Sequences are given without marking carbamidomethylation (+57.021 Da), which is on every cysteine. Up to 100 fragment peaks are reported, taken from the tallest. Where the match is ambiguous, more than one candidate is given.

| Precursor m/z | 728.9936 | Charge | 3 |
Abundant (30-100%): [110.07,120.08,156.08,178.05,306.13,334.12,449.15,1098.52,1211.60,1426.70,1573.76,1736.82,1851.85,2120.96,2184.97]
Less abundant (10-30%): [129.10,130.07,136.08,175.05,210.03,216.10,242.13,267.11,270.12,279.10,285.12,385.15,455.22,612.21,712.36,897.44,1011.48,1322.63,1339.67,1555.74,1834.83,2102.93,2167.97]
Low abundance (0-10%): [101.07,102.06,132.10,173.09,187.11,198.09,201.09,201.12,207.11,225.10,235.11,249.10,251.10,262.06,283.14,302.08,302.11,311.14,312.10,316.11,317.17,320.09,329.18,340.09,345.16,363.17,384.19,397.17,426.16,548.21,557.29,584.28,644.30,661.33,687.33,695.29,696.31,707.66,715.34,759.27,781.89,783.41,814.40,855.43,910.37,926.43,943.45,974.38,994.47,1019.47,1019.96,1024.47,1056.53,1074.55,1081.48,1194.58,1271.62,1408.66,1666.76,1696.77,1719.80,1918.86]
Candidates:
* M[+15.9949]WDYFSQLSNNAKEAVEH (confidence 99%)
Modified residues: oxidation on M1; Formula: C96H137N25O32S; Calculated monoisotopic mass: 2183.9582 Da; Matched intensity: 76%; Source protein: Apolipoprotein A-IV (APOA4, P06727); Residues: 31-48; Protein's organism: Homo sapiens; Neutral mass: 2183.959 Da
Fragment ions: 156.08: y1 | 285.12: y2 | 384.19: y3 | 455.22: y4 | 584.28: y5 | 712.36: y6 | 783.41: y7 | 897.44: y8 | 1011.48: y9 | 1098.52: y10 | 1211.60: y11 | 1339.67: y12 | 1426.70: y13 | 1573.76: y14 | 1736.82: y15 | 1851.85: y16 | 926.43: y16^2 | 1019.47: y17^2 | 334.12: b2 | 449.15: b3 | 612.21: b4 | 759.27: b5 | 974.38: b7 | 267.11: y2-H2O | 994.47: y9-NH3 | 1081.48: y10-NH3 | 1194.58: y11-NH3 | 1322.63: y12-NH3 | 661.33: y12-H2O^2 | 1408.66: y13-H2O | 1555.74: y14-H2O | 1719.80: y15-NH3 | 1834.83: y16-NH3 | 270.12: b2-CH4SO | 316.11: b2-H2O | 385.15: b3-CH4SO | 548.21: b4-CH4SO | 695.29: b5-CH4SO | 306.13: a2 | 707.66: p-CH4SO^3 | 2184.97: p | 173.09: EA-CO internal | 198.09: SQ-H2O internal | 201.09: EA internal | 201.12: LS internal | 207.11: FS-CO internal | 216.10: SQ internal | 235.11: FS internal | 251.10: DY-CO internal | 279.10: DY internal | 283.14: YF-CO internal | 302.11: WD internal | 311.14: YF internal | 329.18: SQL internal | 345.16: FSQ-H2O internal | 363.17: FSQ internal | 426.16: DYF internal | 102.06: immonium E | 110.07: immonium H | 120.08: immonium F | 136.08: immonium Y

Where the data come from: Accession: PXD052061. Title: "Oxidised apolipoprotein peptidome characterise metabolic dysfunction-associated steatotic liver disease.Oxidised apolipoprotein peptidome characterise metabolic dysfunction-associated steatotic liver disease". This sample is of Homo sapiens origin. Sample conditions: material: serum. Digestion enzyme: none used. The measurements were made on Q Exactive.